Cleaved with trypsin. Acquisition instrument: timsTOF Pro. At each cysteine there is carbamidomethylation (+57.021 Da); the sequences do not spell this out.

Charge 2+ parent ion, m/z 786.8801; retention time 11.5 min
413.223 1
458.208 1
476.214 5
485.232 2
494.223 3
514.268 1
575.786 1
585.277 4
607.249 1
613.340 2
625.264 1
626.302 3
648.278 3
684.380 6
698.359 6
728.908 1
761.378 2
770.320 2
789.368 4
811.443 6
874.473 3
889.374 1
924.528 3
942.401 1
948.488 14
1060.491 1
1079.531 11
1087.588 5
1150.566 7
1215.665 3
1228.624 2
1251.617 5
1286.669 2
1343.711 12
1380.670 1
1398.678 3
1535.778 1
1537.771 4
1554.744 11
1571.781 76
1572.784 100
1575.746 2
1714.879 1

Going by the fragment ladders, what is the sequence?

The precursor is at m/z 786.8801, its charge is 2+, and its neutral mass is 1571.746 Da.

y ladder (C-terminus first), start = water + proton (19.018):
y? 413.223: +394.205 = an unresolved gap
y? 514.268: +101.045 = T
y? 613.340: +99.072 = V
y? 684.380: +71.040 = A
y? 948.488: +264.108 = possibly T + Y (order not shown)
y? 1079.531: +131.043 = M
y? 1150.566: +71.035 = A
y? 1251.617: +101.051 = T
y? 1398.678: +147.061 = F
From the end of the y ladder to the whole peptide (MH+): 174.07 = possibly S + S

The b ions, taken from the N-terminus, build up from a proton (1.007):
b? 494.223: +493.216 = an unresolved gap
b? 625.264: +131.041 = M
b? 889.374: +264.110 = possibly T + Y (order not shown)

From these steps alone: [gap 174.07]FTAM[gap 264.110]AVT[gap 394.205].

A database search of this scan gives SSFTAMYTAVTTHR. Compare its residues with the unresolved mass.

SS accounts for the 174.07 gap (calc. 174.064).
YT accounts for the 264.110 gap (calc. 264.111).
THR accounts for the 394.205 gap (calc. 394.208).
Calculated mass 1571.740 Da; observed 1571.746 Da.

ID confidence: almost certain
Annotation: y8 948.488, y9 1079.531, y10 1150.566, y6 684.380, b5-H2O 476.214, y11 1251.617, y12 1398.678, b5 494.223, b7-H2O 770.320, y5 613.340, b6 625.264, y4 514.268, b6-H2O 607.249, y10++ 575.786, b9-H2O 942.401, y3 413.223, y12-H2O 1380.670, b8 889.374
Another precursor seems to contribute: DIGAQYIIIGHSER (2+, m/z 786.41): b5 485.232, y5 585.277, y6 698.359, b7 761.378, y7 811.443, y8 924.528, y9 1087.588, y12 1343.711